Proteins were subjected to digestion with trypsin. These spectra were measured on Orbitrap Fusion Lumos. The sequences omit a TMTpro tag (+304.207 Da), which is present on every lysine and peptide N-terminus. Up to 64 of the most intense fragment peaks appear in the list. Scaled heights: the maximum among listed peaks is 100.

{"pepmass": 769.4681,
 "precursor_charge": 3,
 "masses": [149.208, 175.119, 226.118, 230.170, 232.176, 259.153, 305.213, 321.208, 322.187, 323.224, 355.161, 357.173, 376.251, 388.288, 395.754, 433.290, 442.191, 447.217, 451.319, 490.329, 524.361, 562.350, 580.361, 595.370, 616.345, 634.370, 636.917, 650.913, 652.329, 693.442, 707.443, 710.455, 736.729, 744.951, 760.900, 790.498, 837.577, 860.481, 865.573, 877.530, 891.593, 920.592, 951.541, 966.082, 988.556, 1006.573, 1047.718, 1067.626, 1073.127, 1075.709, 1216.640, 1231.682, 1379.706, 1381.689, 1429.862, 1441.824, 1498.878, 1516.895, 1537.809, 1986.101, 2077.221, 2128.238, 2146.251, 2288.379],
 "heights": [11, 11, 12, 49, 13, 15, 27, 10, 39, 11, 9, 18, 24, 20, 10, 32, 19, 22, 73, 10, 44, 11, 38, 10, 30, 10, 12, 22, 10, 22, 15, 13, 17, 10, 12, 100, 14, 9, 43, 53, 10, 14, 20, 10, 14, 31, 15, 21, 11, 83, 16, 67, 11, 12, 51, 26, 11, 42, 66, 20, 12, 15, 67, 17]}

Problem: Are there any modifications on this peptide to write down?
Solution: No modification to report.

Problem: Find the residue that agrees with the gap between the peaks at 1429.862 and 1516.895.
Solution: The residue mass of serine (S) is 87.032, which matches the gap of 87.033.

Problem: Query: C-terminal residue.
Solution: Lysine (K).

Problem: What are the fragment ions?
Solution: 226.118 (internal PQ) | 305.213 (tag ion) | 355.161 (internal PQE) | 376.251 (b1) | 395.754 (y4 2+) | 433.290 (b3 2+) | 442.191 (internal PQES) | 451.319 (y1) | 490.329 (internal GK) | 562.350 (y2-H2O) | 580.361 (y2) | 616.345 (y8 2+) | 650.913 (b7 2+) | 652.329 (internal PLPQES) | 693.442 (y3) | 790.498 (y4) | 837.577 (a3) | 865.573 (b3) | 877.530 (y5) | 966.082 (y12 2+) | 988.556 (y6-H2O) | 1006.573 (y6) | 1047.718 (a5) | 1075.709 (b5) | 1231.682 (y8) | 1429.862 (b8) | 1441.824 (y10) | 1498.878 (b9-H2O) | 1516.895 (b9)

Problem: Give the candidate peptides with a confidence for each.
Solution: AGKPLPQESPIEK
Match confidence: high

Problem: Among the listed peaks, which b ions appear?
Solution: b1, b3, b5, b7, b8 and b9.

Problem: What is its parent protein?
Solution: Amine oxidase [copper-containing] 3 (Aoc3, O70423), residues 611 to 623.